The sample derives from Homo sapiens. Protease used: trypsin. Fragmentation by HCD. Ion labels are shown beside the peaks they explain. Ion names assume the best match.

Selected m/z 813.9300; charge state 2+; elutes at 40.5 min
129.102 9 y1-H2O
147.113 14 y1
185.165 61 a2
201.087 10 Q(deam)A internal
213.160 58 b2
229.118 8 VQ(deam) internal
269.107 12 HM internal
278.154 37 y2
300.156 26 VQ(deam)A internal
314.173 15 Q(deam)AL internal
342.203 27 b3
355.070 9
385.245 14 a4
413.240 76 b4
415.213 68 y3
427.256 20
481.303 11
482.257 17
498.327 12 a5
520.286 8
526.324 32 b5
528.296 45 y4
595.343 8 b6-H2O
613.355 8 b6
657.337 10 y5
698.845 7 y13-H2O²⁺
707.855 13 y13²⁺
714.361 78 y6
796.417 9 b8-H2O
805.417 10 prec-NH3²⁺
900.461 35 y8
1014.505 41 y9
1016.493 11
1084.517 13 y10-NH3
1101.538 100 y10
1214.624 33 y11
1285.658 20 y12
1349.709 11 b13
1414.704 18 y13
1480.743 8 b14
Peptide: IVQ(deam)ALSNSVGEIHMK
Match probability: 99%
Next best: none
Precursor mass error: +0.5 ppm
Intensity explained: 93%
Source protein: Amyloid-beta A4 precursor protein-binding family A member 2 (APBA2, Q99767)
Residues: 716-730
Taxon: Homo sapiens